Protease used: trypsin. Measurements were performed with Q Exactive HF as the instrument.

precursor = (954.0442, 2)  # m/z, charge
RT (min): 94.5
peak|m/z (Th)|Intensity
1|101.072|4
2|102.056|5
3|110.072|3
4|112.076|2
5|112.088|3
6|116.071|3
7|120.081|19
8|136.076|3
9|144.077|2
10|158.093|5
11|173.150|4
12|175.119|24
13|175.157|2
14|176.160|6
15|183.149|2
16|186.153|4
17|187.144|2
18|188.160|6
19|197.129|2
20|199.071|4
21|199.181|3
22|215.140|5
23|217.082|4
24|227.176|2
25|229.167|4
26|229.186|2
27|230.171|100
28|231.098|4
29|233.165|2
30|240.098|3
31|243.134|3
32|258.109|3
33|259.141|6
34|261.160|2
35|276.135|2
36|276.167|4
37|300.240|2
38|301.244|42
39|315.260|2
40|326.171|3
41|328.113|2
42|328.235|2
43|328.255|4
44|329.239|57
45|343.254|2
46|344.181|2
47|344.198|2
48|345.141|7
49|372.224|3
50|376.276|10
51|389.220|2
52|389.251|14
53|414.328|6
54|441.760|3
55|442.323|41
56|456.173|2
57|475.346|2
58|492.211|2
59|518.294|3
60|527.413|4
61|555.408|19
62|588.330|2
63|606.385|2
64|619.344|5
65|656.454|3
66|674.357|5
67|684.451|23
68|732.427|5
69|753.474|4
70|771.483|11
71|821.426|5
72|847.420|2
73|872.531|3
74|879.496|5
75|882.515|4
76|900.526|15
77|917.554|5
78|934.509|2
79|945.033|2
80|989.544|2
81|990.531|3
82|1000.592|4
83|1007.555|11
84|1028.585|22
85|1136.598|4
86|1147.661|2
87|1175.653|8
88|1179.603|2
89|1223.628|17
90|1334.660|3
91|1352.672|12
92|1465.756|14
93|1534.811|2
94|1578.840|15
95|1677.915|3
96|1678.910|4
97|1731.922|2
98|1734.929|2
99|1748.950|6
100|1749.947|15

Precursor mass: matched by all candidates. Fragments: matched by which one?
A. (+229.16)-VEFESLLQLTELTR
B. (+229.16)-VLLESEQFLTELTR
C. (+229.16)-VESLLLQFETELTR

(+229.16)-VLLESEQFLTELTR, choice B. b and y ions that find a matching peak: 11 for A, 21 for B and 9 for C.

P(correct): 99%
Peak labels: Imm-Q at 101.072 | Imm-E at 102.056 | Imm-R-NH3 at 112.088 | Imm-F at 120.081 | y1-NH3 at 158.093 | y1 at 175.119 | int. LT-CO at 187.144 | int. LT-H2O at 197.129 | int. ES-H2O at 199.071 | int. LL-CO at 199.181 | int. LT at 215.140 | int. ES at 217.082 | int. LL at 227.176 | cleaved tag at 230.171 | int. TE at 231.098 | int. FL-CO at 233.165 | int. EQ-H2O at 240.098 | int. LE at 243.134 | int. EQ at 258.109 | y2-NH3 at 259.141 | int. FL at 261.160 | int. QF at 276.135 | y2 at 276.167 | a1 at 301.244 | int. LTE-H2O at 326.171 | b1 at 329.239 | int. LTE at 344.181 | int. SEQ at 345.141 | y3-NH3 at 372.224 | int. QFL at 389.220 | y3 at 389.251 | a2 at 414.328 | b2 at 442.323 | int. SEQF at 492.211 | y4 at 518.294 | a3 at 527.413 | b3 at 555.408 | y5 at 619.344 | a4 at 656.454 | b4 at 684.451 | y6 at 732.427 | b5-H2O at 753.474 | b5 at 771.483 | a6 at 872.531 | y7 at 879.496 | b6-H2O at 882.515 | b6 at 900.526 | precursor-H2O 2+ at 945.033 | y8-H2O at 989.544 | y8-NH3 at 990.531 | a7 at 1000.592 | y8 at 1007.555 | b7 at 1028.585 | y9 at 1136.598 | a8 at 1147.661 | b8 at 1175.653 | y10 at 1223.628 | y11-H2O at 1334.660 | y11 at 1352.672 | y12 at 1465.756 | y13 at 1578.840